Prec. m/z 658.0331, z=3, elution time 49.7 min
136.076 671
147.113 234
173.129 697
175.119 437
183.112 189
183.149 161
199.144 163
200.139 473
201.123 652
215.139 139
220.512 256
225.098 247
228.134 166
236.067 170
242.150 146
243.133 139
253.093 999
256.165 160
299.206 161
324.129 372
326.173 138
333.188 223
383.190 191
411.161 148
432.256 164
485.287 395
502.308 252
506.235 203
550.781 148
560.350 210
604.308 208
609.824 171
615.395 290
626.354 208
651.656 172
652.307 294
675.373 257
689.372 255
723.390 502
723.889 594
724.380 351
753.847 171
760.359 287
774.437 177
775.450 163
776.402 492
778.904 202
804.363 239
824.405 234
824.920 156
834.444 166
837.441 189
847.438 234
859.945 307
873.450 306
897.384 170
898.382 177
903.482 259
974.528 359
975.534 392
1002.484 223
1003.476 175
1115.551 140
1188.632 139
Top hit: AKVVEPLDYENVIAQRK [90%]
Modifications: none
Calculated monoisotopic mass: 1971.0789 Da
Precursor mass error: -0.7 ppm
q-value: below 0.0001
Protein match: Dedicator of cytokinesis protein 11 (DOCK11, Q5JSL3)
Residues: 37-53
Order not shown by the fragments: A1-K2, V4-E5, P6-V12, A14-R16
Peak labels:
136.08 → Imm-Y
147.11 → y1
183.11 → b2-NH3
200.14 → b2
299.21 → b3
485.29 → y4-NH3
502.31 → y4
615.40 → y5
723.39 → y12^2
723.89 → y12^2 isotope
778.90 → y13-H2O^2
837.44 → y14^2
Further peaks fit a co-eluting peptide: DHASIQMNVAEVDKVTGR [z=3] - y1 175.12, b2 253.09, b3 324.13, y3 333.19, b4 411.16, y4 432.26, y5 560.35, b6 652.31, y6 675.37, b8 897.38, y8 903.48, y9 974.53

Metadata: Organism of origin: Homo sapiens. Sample details: strain: HEK293; material: cell lysate; extract: GFP-Trap affinity pull-down. Cleavage enzyme: trypsin. The measurements used Q Exactive HF-X as the mass spectrometer and HCD for fragmentation.